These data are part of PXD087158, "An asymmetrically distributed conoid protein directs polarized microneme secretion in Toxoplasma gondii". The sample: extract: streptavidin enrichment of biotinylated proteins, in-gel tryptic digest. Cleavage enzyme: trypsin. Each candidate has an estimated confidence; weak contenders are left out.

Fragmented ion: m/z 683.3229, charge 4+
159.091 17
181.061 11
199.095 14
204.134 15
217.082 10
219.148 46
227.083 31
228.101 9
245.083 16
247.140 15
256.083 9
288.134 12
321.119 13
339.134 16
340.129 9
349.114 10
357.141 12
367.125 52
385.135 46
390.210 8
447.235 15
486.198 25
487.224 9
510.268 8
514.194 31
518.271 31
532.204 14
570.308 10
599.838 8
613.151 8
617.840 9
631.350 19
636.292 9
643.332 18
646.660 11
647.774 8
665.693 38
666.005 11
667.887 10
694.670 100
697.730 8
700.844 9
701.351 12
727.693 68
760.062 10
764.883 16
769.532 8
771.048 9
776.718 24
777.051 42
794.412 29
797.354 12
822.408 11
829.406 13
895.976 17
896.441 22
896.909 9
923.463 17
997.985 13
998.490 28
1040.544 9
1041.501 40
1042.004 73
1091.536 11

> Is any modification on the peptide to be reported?
Yes, this peptide has deamidation on N13.

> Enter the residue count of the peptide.
The peptide is 24 residues long.

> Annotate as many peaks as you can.
204.134 [y2]; 390.210 [y3]; 447.235 [y4]; 518.271 [y5]; 631.350 [y6]; 794.412 [y7]; 923.463 [y8]; 643.332 [y11++]; 700.844 [y12++]; 510.268 [y13+++]; 822.408 [y14++]; 646.660 [y16+++]; 997.985 [y17++]; 1041.501 [y18++]; 694.670 [y18+++]; 727.693 [y19+++]; 776.718 [y20+++]; 829.406 [y22+++]; 385.135 [b4-H2O]; 532.204 [b5-H2O]; 217.082 [a2]; 159.091 [immonium W]; 701.351 [y12++ isotope]; 777.051 [y20+++ isotope]; 998.490 [y17++ isotope]; 1042.004 [y18++ isotope]

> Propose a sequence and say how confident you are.
EDGTFVSGFFDKN(deam)SFKEYLAGWGK (0.98)